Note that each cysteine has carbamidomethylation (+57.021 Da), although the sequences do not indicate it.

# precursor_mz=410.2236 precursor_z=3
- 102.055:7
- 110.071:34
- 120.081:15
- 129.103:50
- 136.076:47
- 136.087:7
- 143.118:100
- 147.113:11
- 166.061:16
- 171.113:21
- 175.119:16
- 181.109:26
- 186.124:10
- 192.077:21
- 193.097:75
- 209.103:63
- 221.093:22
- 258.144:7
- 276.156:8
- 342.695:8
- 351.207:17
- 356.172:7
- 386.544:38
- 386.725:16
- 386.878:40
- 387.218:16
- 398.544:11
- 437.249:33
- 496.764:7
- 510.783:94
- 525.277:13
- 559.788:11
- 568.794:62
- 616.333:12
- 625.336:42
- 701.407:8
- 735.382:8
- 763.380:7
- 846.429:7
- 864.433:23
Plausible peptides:
  AHFTAPSSVRR [99%]
PTMs: none
Elemental formula: C53H85N19O15
Monoisotopic mass: 1227.6473 Da
Precursor mass error: +1.4 ppm
Intensity explained: 40%
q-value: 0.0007
Order not fixed by the main ion series: P6-R10
Assigned peaks:
510.78  y9^2
209.10  b2
386.88  y10^3+i
386.54  y10^3
110.07  H immonium
437.25  y8^2
181.11  a2
351.21  y6^2
175.12  y1
386.73  y7^2
120.08  F immonium
342.70  y6-17^2
701.41  y6
356.17  b3

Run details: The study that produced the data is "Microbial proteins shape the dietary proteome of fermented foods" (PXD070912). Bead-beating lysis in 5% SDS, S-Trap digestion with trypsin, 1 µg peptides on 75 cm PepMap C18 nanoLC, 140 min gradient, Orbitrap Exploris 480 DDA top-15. Conditions of this sample: material: tempeh; extract: SDS lysate, S-Trap tryptic peptides. For digestion, trypsin was used. Fragment spectra were generated by HCD and measured on Orbitrap Exploris 480.